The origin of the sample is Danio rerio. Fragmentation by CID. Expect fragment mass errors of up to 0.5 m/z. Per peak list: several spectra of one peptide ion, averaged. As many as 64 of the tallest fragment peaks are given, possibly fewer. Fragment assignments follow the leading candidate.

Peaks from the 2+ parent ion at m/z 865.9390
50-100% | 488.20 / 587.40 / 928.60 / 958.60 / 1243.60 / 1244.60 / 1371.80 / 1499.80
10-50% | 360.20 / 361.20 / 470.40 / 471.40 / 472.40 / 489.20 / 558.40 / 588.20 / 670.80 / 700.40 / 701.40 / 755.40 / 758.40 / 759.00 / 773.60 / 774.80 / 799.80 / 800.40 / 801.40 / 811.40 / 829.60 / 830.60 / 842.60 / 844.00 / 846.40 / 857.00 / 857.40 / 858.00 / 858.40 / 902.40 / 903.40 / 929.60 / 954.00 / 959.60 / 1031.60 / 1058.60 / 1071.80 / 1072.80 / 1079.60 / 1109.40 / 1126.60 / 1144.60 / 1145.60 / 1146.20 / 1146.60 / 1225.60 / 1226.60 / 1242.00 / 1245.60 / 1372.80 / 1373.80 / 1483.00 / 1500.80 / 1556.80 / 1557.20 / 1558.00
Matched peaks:
  360.20 y3
  488.20 y4
  587.40 y5
  700.40 y6
  829.60 y7
  958.60 y8
  1071.80 y9
  773.60 b7
  902.40 b8
  1031.60 b9
  1144.60 b10
  1243.60 b11
  1371.80 b12
  1499.80 b13
  1556.80 b14
  470.40 y4-H2O
  811.40 y7-H2O
  755.40 b7-H2O
  1126.60 b10-H2O
  1225.60 b11-H2O
  857.00 parent-H2O^2+
  361.20 y3 iso1
  489.20 y4 iso1
  830.60 y7 iso1
  959.60 y8 iso1
  1072.80 y9 iso1
  1145.60 b10 iso1
  1226.60 b11-H2O iso1
  1244.60 b11 iso1
  1372.80 b12 iso1
  1500.80 b13 iso1
Rank 1: SEWSGLLEELVQQGR
Estimated probability: 99%
Calculated mass: 1729.8635 Da
Intensity explained: 62%